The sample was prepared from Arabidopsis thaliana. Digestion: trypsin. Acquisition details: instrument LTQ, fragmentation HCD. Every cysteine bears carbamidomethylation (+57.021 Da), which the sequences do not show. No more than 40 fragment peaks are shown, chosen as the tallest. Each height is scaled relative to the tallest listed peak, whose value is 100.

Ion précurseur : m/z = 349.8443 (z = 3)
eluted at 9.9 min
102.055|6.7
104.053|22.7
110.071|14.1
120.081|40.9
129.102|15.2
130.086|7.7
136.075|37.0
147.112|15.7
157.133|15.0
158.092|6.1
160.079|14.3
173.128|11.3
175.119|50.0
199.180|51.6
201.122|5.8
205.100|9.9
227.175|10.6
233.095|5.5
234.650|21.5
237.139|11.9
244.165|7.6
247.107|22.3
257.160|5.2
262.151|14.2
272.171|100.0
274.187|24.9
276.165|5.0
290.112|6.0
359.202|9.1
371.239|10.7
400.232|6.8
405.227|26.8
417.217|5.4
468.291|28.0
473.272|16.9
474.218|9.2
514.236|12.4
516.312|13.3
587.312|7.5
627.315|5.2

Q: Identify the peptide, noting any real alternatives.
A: IGSYIHDSR
Posterior probability: 0.99

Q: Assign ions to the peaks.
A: immonium H (110.07); immonium Y (136.08); y1-17 (158.09); y1 (175.12); y2 (262.15); y4 (514.24); y5 (627.32)

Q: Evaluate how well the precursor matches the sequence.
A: Theoretical m/z = 349.8454, thus error = -3.3 ppm.